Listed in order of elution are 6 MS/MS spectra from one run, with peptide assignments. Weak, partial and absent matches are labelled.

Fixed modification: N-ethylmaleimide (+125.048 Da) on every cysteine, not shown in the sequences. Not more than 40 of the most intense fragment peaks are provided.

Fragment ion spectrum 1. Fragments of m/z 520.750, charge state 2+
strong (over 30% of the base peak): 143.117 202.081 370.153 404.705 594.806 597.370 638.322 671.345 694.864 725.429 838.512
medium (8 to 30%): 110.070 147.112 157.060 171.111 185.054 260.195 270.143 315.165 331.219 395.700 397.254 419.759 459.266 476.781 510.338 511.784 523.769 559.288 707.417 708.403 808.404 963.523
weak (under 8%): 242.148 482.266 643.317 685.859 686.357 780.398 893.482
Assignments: 459.266 [y5], 671.345 [y7 +PD], 808.404 [y8 +H], 404.705 [y8^2+], 370.153 [b3 +TMH], 395.700 [y8-18^2+], 110.070 [imm. H]
Top hit: TMHPDGGLGR (65%)

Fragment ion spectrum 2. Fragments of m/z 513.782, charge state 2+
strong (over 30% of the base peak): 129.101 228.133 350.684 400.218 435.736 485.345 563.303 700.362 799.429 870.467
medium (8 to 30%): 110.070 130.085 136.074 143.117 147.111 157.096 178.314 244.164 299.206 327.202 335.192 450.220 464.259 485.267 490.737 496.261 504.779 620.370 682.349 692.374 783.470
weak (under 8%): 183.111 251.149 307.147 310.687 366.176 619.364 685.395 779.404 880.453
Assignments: 147.111 [y1 +K], 335.192 [y3 +ST], 450.220 [y4 +D], 563.303 [y5 +L], 700.362 [y6 +H], 350.684 [y6^2+], 799.429 [y7 +V], 400.218 [y7^2+], 870.467 [y8 +A], 435.736 [y8^2+], 485.267 [y9^2+ +V], 157.096 [b2 +GV], 228.133 [b3 +A], 327.202 [b4 +V], 464.259 [b5 +H], 692.374 [b7 +LD], 779.404 [b8 +S], 880.453 [b9 +T], 130.085 [y1-17], 682.349 [y6-18], 129.101 [a2], 299.206 [a4], 504.779 [prec-18^2+], 251.149 [internal-HL], 366.176 [internal-HLD], 110.070 [imm. H]
Top hit: GVAVHLDSTK (99%)
Modifications: none
Intensity explained: 80%
Residues whose order the peaks leave open: none

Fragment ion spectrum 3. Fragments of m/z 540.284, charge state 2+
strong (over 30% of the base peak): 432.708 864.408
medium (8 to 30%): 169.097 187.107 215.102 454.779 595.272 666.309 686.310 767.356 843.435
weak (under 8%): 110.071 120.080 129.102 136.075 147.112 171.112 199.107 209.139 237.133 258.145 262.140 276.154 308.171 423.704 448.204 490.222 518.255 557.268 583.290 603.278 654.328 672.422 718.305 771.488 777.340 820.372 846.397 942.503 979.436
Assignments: 147.112 [y1 +K], 843.435 [y8], 942.503 [y9 +V], 237.133 [b2 +HV], 820.372 [b8], 129.102 [y1-18], 209.139 [a2], 110.071 [imm. H]
Top hit: HVGPEGGWIK (80%)

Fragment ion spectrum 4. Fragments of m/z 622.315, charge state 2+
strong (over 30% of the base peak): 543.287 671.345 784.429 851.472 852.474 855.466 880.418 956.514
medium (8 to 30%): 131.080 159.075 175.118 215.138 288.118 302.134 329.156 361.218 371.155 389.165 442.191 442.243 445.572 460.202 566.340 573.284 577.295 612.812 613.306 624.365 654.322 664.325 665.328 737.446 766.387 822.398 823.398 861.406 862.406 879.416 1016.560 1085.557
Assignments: 175.118 [y1 +R], 329.156 [y3 +N[Ammonia-loss]G], 442.243 [y4 +L], 543.287 [y5 +T], 671.345 [y6 +Q], 784.429 [y7 +L], 855.466 [y8 +A], 956.514 [y9 +T], 1085.557 [y10 +E], 159.075 [b2 +SA], 288.118 [b3 +E], 389.165 [b4 +T], 460.202 [b5 +A], 573.284 [b6 +L], 654.322 [y6-17], 371.155 [b4-18], 442.191 [b5-18], 131.080 [a2], 613.306 [prec-18^2+], 215.138 [internal-TL], 302.134 [internal-AET]
Top hit: SAETALQTLN[Ammonia-loss]GR (70%)

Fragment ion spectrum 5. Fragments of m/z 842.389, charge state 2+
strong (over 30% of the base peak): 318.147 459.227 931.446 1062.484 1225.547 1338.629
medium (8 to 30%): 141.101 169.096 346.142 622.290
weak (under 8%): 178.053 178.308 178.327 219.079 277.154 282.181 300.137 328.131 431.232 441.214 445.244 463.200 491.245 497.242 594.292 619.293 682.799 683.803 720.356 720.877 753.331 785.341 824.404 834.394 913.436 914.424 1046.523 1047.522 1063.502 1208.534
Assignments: 491.245 [y4], 720.356 [y6 +TQ], 834.394 [y7 +N], 931.446 [y8 +P], 328.131 [b2 +CV], 441.214 [b3 +I], 913.436 [y8-18], 914.424 [y8-17], 300.137 [a2]
Top hit: CVIYM[Oxidation]PNTQSQEK selected as M+2 (90%)
Modifications: oxidation on M5
Intensity explained: 26%
Residues whose order the peaks leave open: C1-V2, Y4-M5, T8-Q9, S10-K13

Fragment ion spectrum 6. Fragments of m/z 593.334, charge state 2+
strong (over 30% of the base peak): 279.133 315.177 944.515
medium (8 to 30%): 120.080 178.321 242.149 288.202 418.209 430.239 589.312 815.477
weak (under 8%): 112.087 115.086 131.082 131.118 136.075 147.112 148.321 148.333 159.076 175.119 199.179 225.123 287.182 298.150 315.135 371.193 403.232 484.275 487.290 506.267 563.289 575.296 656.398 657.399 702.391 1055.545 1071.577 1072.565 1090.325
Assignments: 175.119 [y1 +R], 288.202 [y2 +L], 403.232 [y3 +D], 589.312 [y4 +W], 702.391 [y5 +L], 815.477 [y6 +L], 944.515 [y7 +E], 1072.565 [y8 +Q], 242.149 [b2 +IQ], 371.193 [b3 +E], 484.275 [b4 +L], 1055.545 [y8-17], 225.123 [b2-17], 112.087 [imm. R-17]
Top hit: IQELLWDLR (99%)
Modifications: none
Intensity explained: 29%
Residues whose order the peaks leave open: none

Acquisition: Species in the dataset: Yarrowia lipolytica and Rhodotorula toruloides. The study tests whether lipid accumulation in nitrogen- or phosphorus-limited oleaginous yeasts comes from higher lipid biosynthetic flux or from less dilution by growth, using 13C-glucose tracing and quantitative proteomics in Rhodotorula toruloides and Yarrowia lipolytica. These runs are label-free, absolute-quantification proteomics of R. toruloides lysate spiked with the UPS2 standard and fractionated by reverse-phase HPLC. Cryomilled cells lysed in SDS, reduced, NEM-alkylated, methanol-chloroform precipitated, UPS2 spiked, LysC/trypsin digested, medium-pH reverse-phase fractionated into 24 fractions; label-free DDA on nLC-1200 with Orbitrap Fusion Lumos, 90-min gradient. The sample: strain: IFO0880; material: cells; method: label-free data-dependent acquisition, Orbitrap Fusion Lumos. Digestion protease: trypsin. Fragmented by HCD.